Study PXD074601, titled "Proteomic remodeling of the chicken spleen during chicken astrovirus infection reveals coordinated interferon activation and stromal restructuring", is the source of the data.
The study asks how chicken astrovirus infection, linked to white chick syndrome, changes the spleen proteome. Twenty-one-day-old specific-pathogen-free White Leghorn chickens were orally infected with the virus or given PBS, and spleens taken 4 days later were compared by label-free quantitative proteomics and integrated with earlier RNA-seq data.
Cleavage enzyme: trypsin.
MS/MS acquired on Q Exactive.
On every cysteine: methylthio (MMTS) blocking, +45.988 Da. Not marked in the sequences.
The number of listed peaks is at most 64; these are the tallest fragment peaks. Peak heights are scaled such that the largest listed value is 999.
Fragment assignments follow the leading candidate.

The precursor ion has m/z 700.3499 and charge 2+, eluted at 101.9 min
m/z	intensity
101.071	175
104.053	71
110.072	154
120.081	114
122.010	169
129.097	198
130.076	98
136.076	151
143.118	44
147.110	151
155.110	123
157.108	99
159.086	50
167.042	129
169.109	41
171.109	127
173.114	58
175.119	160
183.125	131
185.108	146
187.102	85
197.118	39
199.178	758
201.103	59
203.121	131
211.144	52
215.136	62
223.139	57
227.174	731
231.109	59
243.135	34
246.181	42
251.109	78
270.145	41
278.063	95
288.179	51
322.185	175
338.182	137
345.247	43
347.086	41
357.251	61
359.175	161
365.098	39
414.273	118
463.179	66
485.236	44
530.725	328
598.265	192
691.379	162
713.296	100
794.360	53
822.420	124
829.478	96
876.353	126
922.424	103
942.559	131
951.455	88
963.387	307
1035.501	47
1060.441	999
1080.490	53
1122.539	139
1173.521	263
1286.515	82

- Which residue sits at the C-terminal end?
  That is arginine (R).

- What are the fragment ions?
  175.119 (y1); 338.182 (y2); 598.265 (y4); 713.296 (y5); 876.353 (y6); 963.387 (y7); 1060.441 (y8); 530.725 (y8 2+); 1173.521 (y9); 227.174 (b2); 157.108 (y1-H2O); 199.178 (a2); 211.144 (internal-LP); 463.179 (internal-PSYD); 104.053 (immonium M); 136.076 (immonium Y)

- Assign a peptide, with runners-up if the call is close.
  IILPSYDMEYR (firm)
Further peaks fit a co-eluting peptide: VMQVLNADAIVVK (2+), giving 246.181 (y2); 345.247 (y3); 359.175 (b3); 829.478 (y8); 942.559 (y9)